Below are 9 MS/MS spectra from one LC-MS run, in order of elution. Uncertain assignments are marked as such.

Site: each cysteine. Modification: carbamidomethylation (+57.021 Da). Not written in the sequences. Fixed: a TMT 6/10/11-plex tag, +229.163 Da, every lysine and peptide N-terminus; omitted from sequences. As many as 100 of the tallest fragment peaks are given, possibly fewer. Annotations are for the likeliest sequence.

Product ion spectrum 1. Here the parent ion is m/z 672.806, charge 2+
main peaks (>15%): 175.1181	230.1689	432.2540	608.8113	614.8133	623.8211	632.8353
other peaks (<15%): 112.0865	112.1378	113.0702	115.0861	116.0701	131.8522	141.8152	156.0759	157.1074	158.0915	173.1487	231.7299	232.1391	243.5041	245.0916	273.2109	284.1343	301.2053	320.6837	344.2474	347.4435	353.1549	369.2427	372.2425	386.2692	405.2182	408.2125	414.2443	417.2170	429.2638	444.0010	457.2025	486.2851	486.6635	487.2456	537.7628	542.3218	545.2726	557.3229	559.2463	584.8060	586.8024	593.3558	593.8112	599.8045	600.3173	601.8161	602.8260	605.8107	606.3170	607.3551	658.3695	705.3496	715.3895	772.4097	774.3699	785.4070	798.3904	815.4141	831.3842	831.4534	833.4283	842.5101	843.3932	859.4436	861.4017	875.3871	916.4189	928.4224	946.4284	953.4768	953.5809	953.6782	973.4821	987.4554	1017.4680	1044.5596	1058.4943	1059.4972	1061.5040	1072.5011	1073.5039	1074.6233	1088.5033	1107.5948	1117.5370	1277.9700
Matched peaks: 175.1181 [y1]; 232.1391 [y2]; 301.2053 [b1]; 372.2425 [b2]; 429.2638 [b3]; 486.2851 [b4]; 557.3229 [b5]; 658.3695 [b6]; 715.3895 [b7]; 772.4097 [b8]; 859.4436 [b9]; 157.1074 [y1-H2O]; 158.0915 [y1-NH3]; 875.3871 [y11-H3PO4]; 946.4284 [y12-H3PO4]; 273.2109 [a1]; 344.2474 [a2]; 831.4534 [a9]; 623.8211 [precursor-H3PO4 2+]; 112.0865 [imm. R-NH3]; 230.1689 [tag ion]
Candidate peptides:
1) AAGGATGGSSS[+79.9663]GR, probability 0.65
2) AAGGATGGSS[+79.9663]SGR, probability 0.30

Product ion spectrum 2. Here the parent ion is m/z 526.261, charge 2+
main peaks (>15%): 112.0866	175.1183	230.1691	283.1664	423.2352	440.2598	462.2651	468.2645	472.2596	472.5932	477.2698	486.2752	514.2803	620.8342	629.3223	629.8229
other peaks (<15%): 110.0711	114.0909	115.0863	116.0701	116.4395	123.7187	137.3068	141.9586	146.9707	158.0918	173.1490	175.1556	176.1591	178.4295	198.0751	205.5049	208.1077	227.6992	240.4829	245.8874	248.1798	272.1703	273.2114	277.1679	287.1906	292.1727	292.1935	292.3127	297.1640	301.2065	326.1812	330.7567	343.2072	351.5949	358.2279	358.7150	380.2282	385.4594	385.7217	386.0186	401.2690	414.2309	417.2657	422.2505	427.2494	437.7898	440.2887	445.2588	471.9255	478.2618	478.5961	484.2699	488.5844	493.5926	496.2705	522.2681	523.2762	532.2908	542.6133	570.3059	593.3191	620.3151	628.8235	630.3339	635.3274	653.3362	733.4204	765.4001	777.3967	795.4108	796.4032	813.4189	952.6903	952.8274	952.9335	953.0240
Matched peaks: 175.1183 [y1]; 343.2072 [y3]; 440.2598 [y4]; 301.2065 [b1]; 358.2279 [b2]; 445.2588 [b3]; 158.0918 [y1-NH3]; 326.1812 [y3-NH3]; 422.2505 [y4-H2O]; 423.2352 [y4-NH3]; 653.3362 [y7-H3PO4]; 427.2494 [b3-H2O]; 514.2803 [b4-H3PO4]; 273.2114 [a1]; 417.2657 [a3]; 477.2698 [precursor-H3PO4 2+]; 112.0866 [imm. R-NH3]; 230.1691 [tag ion]
Candidate peptides:
1) AGSS[+79.9663]PPAR, probability 0.98
Order taken from the database: P6-A7

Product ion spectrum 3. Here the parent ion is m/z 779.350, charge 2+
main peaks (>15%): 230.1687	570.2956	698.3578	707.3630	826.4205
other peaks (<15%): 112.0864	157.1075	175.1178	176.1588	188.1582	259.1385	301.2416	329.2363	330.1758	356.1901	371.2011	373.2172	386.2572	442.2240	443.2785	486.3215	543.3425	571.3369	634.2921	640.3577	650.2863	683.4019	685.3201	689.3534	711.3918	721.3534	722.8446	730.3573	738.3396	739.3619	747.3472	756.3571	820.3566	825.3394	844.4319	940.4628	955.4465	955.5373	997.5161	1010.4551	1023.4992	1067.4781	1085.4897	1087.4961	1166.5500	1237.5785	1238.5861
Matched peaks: 175.1178 [y1]; 373.2172 [y3]; 634.2921 [y6]; 820.3566 [y8]; 329.2363 [b1]; 386.2572 [b2]; 443.2785 [b3]; 571.3369 [b4]; 738.3396 [b5]; 157.1075 [y1-H2O]; 259.1385 [y2-NH3]; 356.1901 [y3-NH3]; 570.2956 [y6-CH4SO]; 685.3201 [y7-CH4SO]; 756.3571 [y8-CH4SO]; 640.3577 [b5-H3PO4]; 711.3918 [b6-H3PO4]; 826.4205 [b7-H3PO4]; 940.4628 [b9-H3PO4]; 1087.4961 [b10-H3PO4]; 301.2416 [a1]; 543.3425 [a4]; 730.3573 [precursor-H3PO4 2+]; 747.3472 [precursor-CH4SO 2+]; 112.0864 [imm. R-NH3]; 230.1687 [tag ion]
Candidate peptides:
1) VGGQS[+79.9663]ADGGM[+15.9949]PTR, probability 0.99
Order taken from the database: A6-D7, G8-M10, P11-T12

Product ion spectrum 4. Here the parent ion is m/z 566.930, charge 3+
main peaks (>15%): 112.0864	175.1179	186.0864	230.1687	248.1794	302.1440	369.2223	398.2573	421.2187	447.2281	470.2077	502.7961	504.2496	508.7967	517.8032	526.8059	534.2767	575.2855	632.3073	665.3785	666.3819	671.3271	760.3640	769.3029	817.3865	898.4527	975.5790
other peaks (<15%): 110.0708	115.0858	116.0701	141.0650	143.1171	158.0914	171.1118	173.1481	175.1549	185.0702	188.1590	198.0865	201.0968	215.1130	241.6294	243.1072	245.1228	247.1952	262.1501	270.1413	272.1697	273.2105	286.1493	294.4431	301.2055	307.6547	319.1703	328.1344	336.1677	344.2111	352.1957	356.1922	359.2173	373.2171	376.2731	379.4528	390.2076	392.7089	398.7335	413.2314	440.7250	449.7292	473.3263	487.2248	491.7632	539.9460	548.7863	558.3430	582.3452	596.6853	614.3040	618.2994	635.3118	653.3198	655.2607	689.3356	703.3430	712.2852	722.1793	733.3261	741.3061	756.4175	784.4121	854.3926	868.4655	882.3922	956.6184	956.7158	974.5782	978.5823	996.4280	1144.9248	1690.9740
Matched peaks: 175.1179 [y1]; 262.1501 [y2]; 319.1703 [y3]; 390.2076 [y4]; 447.2281 [y5]; 504.2496 [y6]; 575.2855 [y7]; 632.3073 [y8]; 703.3430 [y9]; 760.3640 [y10]; 817.3865 [y11]; 344.2111 [b1]; 655.2607 [b4]; 712.2852 [b5]; 769.3029 [b6]; 882.3922 [b7]; 996.4280 [b9]; 158.0914 [y1-NH3]; 245.1228 [y2-NH3]; 302.1440 [y3-NH3]; 215.1130 [y5-H2O 2+]; 487.2248 [y6-NH3]; 307.6547 [y8-H2O 2+]; 413.2314 [b2-H3PO4]; 614.3040 [b5-H3PO4]; 671.3271 [b6-H3PO4]; 784.4121 [b7-H3PO4]; 898.4527 [b9-H3PO4]; 741.3061 [a6]; 854.3926 [a7]; 143.1171 [GL-CO internal]; 171.1118 [GL internal]; 186.0864 [GGA internal]; 243.1072 [GGAG internal]; 112.0864 [imm. R-NH3]; 230.1687 [tag ion]
Candidate peptides:
1) NS[+79.9663]SGGGLGGAGAGGAGSR, probability 0.75
2) NSS[+79.9663]GGGLGGAGAGGAGSR, probability 0.20

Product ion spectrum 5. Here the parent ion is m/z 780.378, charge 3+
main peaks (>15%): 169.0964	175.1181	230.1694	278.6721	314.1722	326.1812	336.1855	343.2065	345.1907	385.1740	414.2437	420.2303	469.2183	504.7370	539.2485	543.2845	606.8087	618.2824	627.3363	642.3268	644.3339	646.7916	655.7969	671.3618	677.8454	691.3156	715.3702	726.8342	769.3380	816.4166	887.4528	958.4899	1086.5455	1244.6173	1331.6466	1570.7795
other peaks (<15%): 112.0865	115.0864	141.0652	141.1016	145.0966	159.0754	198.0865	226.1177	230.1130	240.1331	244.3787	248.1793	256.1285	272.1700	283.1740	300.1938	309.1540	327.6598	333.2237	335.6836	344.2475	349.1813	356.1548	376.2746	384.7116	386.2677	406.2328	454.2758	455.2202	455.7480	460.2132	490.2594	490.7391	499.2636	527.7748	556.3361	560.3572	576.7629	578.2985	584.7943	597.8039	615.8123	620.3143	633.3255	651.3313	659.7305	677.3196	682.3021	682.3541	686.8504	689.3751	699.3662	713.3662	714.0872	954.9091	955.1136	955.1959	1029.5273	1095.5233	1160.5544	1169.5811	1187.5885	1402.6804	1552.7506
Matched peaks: 175.1181 [y1]; 343.2065 [y3]; 414.2437 [y4]; 543.2845 [y5]; 644.3339 [y6]; 715.3702 [y7]; 816.4166 [y8]; 887.4528 [y9]; 958.4899 [y10]; 1029.5273 [y11]; 1086.5455 [y12]; 1187.5885 [y13]; 1244.6173 [y14]; 1331.6466 [y15]; 1402.6804 [y16]; 1570.7795 [y18]; 386.2677 [b1]; 327.6598 [b3 2+]; 769.3380 [b4]; 385.1740 [b4 2+]; 469.2183 [b6 2+]; 504.7370 [b7 2+]; 576.7629 [b9 2+]; 655.7969 [b11 2+]; 691.3156 [b12 2+]; 726.8342 [b13 2+]; 326.1812 [y3-NH3]; 349.1813 [y7-H2O 2+]; 1169.5811 [y13-H2O]; 1552.7506 [y18-H2O]; 556.3361 [b3-H3PO4]; 278.6721 [b3-H3PO4 2+]; 671.3618 [b4-H3PO4]; 336.1855 [b4-H3PO4 2+]; 384.7116 [b5-H3PO4 2+]; 420.2303 [b6-H3PO4 2+]; 460.2132 [b6-H2O 2+]; 455.7480 [b7-H3PO4 2+]; 499.2636 [b8-H3PO4 2+]; 539.2485 [b8-H2O 2+]; 527.7748 [b9-H3PO4 2+]; 578.2985 [b10-H3PO4 2+]; 618.2824 [b10-H2O 2+]; 606.8087 [b11-H3PO4 2+]; 646.7916 [b11-H2O 2+]; 642.3268 [b12-H3PO4 2+]; 677.8454 [b13-H3PO4 2+]; 713.3662 [b14-H3PO4 2+]; 141.0652 [AS-H2O internal]; 141.1016 [PA-CO internal]; 159.0754 [AS internal]; 169.0964 [PA internal]; 230.1130 [AAS internal]; 240.1331 [PAA internal]; 112.0865 [imm. R-NH3]; 230.1694 [tag ion]
Candidate peptides:
1) RT[+79.9663]SDPAASGTGAAATATEAPAR, probability 0.55
2) RTS[+79.9663]DPAASGTGAAATATEAPAR, probability 0.45

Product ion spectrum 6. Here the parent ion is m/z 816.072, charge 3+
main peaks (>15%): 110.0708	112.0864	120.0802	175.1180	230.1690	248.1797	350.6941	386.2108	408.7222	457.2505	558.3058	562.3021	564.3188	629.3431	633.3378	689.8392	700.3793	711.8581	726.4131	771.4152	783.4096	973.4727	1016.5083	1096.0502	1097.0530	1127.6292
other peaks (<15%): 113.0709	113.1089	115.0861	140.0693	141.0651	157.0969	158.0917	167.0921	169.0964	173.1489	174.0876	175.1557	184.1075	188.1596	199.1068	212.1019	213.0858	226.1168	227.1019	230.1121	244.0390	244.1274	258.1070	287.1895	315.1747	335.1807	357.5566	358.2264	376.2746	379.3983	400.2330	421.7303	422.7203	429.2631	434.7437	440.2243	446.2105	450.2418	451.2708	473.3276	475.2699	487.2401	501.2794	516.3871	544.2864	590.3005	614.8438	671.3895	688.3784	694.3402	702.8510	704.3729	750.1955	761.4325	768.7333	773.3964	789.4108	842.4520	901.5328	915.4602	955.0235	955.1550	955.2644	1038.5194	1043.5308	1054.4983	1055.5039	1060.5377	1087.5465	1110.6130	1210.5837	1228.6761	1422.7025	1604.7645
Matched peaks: 175.1180 [y1]; 457.2505 [y4]; 901.5328 [y6]; 451.2708 [y6 2+]; 1127.6292 [y8]; 564.3188 [y8 2+]; 1228.6761 [y9]; 614.8438 [y9 2+]; 688.3784 [y10 2+]; 475.2699 [b3]; 562.3021 [b4]; 633.3378 [b5]; 704.3729 [b6]; 158.0917 [y1-NH3]; 440.2243 [y4-NH3]; 1110.6130 [y8-NH3]; 544.2864 [b4-H2O]; 773.3964 [b7-H3PO4]; 973.4727 [b9-H3PO4]; 1087.5465 [b18-H3PO4 2+]; 783.4096 [precursor-H3PO4 3+]; 212.1019 [SAA-H2O internal]; 230.1121 [SAA internal]; 671.3895 [PESK internal]; 112.0864 [imm. R-NH3]; 120.0802 [imm. F]; 230.1690 [tag ion]
Candidate peptides:
1) TGSSAAS[+79.9663]AEFTPESKPANR, probability 0.99
Order taken from the database: T1-S3, S7-E9, P12-E13, S14-K15, P16-N18

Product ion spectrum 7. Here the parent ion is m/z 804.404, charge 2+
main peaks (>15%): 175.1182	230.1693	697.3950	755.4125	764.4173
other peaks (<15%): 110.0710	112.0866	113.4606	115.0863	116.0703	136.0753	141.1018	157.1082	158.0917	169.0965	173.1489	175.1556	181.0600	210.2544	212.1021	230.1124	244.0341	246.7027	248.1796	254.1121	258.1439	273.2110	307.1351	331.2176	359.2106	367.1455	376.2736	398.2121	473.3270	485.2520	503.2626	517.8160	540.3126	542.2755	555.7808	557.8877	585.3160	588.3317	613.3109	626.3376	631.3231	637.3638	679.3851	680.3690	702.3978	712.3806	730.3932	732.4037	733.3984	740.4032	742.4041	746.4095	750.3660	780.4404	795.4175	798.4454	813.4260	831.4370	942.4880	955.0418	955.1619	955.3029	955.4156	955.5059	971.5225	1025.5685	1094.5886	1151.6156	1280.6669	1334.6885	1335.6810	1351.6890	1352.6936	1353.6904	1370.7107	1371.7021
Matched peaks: 175.1182 [y1]; 697.3950 [y7]; 359.2106 [b1]; 503.2626 [b3]; 631.3231 [b5]; 730.3932 [b6]; 157.1082 [y1-H2O]; 158.0917 [y1-NH3]; 679.3851 [y7-H2O]; 680.3690 [y7-NH3]; 780.4404 [y8-H3PO4]; 1094.5886 [y12-H3PO4]; 1151.6156 [y13-H3PO4]; 485.2520 [b3-H2O]; 542.2755 [b4-H2O]; 613.3109 [b5-H2O]; 712.3806 [b6-H2O]; 813.4260 [b7-H3PO4]; 331.2176 [a1]; 702.3978 [a6]; 755.4125 [precursor-H3PO4 2+]; 258.1439 [LGS internal]; 112.0866 [imm. R-NH3]; 230.1693 [tag ion]
Candidate peptides:
1) EGSGAVT[+79.9663]PPLGSAR, probability 0.90
2) EGS[+79.9663]GAVTPPLGSAR, probability 0.10
Order taken from the database: G2-S3, G4-A5, P8-A13

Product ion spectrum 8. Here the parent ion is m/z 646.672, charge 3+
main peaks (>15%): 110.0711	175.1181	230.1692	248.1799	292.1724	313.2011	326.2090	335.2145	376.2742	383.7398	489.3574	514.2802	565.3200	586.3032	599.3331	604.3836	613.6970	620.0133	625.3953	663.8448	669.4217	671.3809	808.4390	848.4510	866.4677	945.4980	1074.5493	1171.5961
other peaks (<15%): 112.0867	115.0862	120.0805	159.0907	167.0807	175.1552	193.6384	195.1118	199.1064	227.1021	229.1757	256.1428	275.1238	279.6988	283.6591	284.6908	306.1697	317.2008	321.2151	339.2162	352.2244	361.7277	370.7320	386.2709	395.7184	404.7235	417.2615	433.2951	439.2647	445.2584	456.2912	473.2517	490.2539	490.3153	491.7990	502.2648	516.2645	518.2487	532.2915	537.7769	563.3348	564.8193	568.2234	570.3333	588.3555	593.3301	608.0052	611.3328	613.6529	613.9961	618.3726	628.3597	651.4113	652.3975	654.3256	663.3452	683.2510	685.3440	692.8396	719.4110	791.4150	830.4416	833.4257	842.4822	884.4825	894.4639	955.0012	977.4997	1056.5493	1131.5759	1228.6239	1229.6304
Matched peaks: 376.2742 [y1]; 489.3574 [y2]; 604.3836 [y3]; 719.4110 [y4]; 848.4510 [y5]; 977.4997 [y6]; 1074.5493 [y7]; 537.7769 [y7 2+]; 1171.5961 [y8]; 586.3032 [y8 2+]; 518.2487 [y11 3+]; 386.2709 [b1]; 193.6384 [b1 2+]; 830.4416 [y5-H2O]; 284.6908 [b3-H3PO4 2+]; 669.4217 [b4-H3PO4]; 335.2145 [b4-H3PO4 2+]; 383.7398 [b5-H3PO4 2+]; 568.2234 [PPEED internal]; 683.2510 [PPEEDD internal]; 112.0867 [imm. R-NH3]; 230.1692 [tag ion]
Candidate peptides:
1) RVT[+79.9663]TPPEEDDLK, probability 0.65
2) RVTT[+79.9663]PPEEDDLK, probability 0.35

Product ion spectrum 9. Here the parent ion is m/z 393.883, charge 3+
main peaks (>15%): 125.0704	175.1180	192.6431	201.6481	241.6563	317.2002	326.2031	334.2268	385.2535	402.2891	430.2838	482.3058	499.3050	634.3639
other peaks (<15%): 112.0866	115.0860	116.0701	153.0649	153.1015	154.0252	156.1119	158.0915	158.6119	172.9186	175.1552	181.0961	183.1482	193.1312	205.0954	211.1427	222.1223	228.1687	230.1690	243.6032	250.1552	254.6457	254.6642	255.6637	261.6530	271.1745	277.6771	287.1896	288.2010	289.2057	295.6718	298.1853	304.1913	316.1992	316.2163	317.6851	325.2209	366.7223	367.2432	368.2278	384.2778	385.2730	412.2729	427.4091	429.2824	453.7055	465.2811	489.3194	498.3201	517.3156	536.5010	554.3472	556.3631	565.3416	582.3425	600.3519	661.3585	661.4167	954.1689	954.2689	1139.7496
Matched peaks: 175.1180 [y1]; 288.2010 [y2]; 385.2535 [y3]; 193.1312 [y3 2+]; 482.3058 [y4]; 241.6563 [y4 2+]; 317.2002 [b1]; 430.2838 [b2]; 517.3156 [b3]; 158.0915 [y1-NH3]; 271.1745 [y2-NH3]; 367.2432 [y3-H2O]; 368.2278 [y3-NH3]; 465.2811 [y4-NH3]; 565.3416 [y5-H3PO4]; 412.2729 [b2-H2O]; 499.3050 [b3-H2O]; 600.3519 [b4-H3PO4]; 289.2057 [a1]; 402.2891 [a2]; 489.3194 [a3]; 183.1482 [PL-CO internal]; 211.1427 [PL internal]; 112.0866 [imm. R-NH3]; 230.1690 [tag ion]
Candidate peptides:
1) SIST[+79.9663]PPLR, probability 0.95
Order taken from the database: none

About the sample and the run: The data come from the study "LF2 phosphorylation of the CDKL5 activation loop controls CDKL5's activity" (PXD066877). Organism of origin: Chlamydomonas reinhardtii. Proteolytic enzyme: trypsin. Fragmentation used: HCD.